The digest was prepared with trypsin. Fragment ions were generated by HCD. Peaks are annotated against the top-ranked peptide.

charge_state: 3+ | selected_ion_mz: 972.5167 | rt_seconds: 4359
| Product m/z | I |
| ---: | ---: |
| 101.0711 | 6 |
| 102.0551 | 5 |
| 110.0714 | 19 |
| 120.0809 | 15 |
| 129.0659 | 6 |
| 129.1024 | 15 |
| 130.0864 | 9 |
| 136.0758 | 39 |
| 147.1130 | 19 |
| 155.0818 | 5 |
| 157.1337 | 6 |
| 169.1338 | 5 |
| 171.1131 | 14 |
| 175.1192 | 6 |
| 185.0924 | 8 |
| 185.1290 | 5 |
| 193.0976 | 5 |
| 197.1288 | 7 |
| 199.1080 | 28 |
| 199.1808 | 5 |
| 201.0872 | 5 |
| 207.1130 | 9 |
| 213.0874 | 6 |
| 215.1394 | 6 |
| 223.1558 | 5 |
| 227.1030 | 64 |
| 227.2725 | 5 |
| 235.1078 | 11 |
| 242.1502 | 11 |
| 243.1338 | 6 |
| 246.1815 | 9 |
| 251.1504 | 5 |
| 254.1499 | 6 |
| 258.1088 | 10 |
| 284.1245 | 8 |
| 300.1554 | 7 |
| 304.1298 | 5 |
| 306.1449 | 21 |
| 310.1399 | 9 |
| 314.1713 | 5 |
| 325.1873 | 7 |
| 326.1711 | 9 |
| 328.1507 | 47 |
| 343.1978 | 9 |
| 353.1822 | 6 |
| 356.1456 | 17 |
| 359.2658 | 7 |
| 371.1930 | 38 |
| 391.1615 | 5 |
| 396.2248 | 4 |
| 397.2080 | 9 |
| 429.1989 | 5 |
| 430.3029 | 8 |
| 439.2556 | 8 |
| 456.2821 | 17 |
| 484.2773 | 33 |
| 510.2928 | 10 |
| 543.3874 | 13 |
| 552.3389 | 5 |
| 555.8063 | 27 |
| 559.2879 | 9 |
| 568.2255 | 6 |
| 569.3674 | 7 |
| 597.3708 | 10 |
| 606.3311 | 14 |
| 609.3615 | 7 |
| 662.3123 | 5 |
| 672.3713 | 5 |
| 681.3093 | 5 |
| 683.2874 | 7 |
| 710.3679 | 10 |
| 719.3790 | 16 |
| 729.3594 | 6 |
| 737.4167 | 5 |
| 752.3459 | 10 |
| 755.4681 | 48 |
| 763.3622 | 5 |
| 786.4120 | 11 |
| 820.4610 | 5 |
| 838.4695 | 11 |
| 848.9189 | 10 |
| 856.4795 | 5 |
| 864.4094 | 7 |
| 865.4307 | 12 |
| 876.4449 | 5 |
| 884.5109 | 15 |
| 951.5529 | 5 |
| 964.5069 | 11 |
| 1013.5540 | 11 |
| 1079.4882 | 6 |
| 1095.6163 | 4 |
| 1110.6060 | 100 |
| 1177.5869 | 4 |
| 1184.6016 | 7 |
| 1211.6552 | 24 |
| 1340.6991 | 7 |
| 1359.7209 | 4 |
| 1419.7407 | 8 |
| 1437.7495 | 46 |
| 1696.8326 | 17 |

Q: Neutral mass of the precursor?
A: First m/z − 1.00728, then × 3: 2914.528 Da.

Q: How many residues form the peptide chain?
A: 28 residues.

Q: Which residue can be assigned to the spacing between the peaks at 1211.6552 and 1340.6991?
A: A gap of 129.0439 fits glutamate (E), residue mass 129.0426.

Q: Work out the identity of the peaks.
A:
147.1130 → y1
246.1815 → y2
359.2658 → y3
430.3029 → y4
543.3874 → y5
755.4681 → y7
884.5109 → y8
1013.5540 → y9
1110.6060 → y10
555.8063 → y10++
1211.6552 → y11
606.3311 → y11++
1340.6991 → y12
1437.7495 → y13
719.3790 → y13++
171.1131 → b2
242.1502 → b3
371.1930 → b4
484.2773 → b5
856.4795 → b9
129.1024 → y1-H2O
130.0864 → y1-NH3
1419.7407 → y13-H2O
710.3679 → y13-H2O++
353.1822 → b4-H2O
737.4167 → b8-H2O
838.4695 → b9-H2O
951.5529 → b10-H2O
1095.6163 → b12-H2O
1359.7209 → b14-H2O
343.1978 → a4
456.2821 → a5
101.0711 → internal GA-CO
129.0659 → internal GA
157.1337 → internal LA-CO
185.0924 → internal PD-CO
185.1290 → internal LA
197.1288 → internal TL-H2O
199.1080 → internal TP
201.0872 → internal AE
213.0874 → internal PD
215.1394 → internal TL
227.1030 → internal PE
243.1338 → internal EI
258.1088 → internal GAE
300.1554 → internal TTP
310.1399 → internal TPE-H2O
314.1713 → internal AEI
326.1711 → internal PDL
328.1507 → internal TPE
356.1456 → internal PEE
397.2080 → internal PDLA
429.1989 → internal TTPE
510.2928 → internal PDLAL
568.2255 → internal PEEPD
609.3615 → internal PDLALV
681.3093 → internal PEEPDL
683.2874 → internal PETPEE
102.0551 → immonium E
136.0758 → immonium Y

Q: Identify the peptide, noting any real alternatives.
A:
* LGAEIIGTTLSGYTTPETPEEPDLALVK - 0.90

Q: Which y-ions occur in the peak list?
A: y1, y2, y3, y4, y5, y7, y8, y9, y10, y11, y12 and y13.

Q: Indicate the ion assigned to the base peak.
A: The peak at m/z 1110.6060 is the ion y10, which here means the last 10 residues (PEEPDLALVK), charge 1+.

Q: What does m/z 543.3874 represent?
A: The m/z 543.3874 peak is y5, meaning the last 5 residues (LALVK), charge 1+.

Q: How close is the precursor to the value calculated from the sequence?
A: The computed m/z is 972.5094; the error is therefore +7.5 ppm.